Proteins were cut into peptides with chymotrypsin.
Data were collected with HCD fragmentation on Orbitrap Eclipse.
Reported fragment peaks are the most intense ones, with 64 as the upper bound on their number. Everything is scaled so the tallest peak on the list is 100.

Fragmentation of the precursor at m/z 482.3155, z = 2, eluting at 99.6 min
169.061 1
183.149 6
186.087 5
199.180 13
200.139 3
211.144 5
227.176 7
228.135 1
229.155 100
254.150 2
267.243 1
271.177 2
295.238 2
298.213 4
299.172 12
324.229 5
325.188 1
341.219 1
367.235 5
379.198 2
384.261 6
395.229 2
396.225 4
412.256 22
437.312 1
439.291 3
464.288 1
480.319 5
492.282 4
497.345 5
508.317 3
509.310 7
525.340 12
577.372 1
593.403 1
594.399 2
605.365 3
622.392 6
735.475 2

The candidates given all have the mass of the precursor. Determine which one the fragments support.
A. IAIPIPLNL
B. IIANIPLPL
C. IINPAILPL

It's B: IIANIPLPL. Ion matches (b and y): 1 for A, 8 for B and 6 for C.

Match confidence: 99%
Ions assigned: 229.16 = y2 | 439.29 = y4 | 227.18 = b2 | 298.21 = b3 | 412.26 = b4 | 525.34 = b5 | 622.39 = b6 | 735.48 = b7 | 211.14 = y2-H2O | 324.23 = y3-H2O | 395.23 = b4-NH3 | 508.32 = b5-NH3 | 605.37 = b6-NH3 | 199.18 = a2 | 384.26 = a4 | 497.35 = a5 | 594.40 = a6 | 186.09 = int. AN | 200.14 = int. NI-CO | 228.14 = int. NI | 299.17 = int. IAN | 325.19 = int. NIP | 396.23 = int. ANIP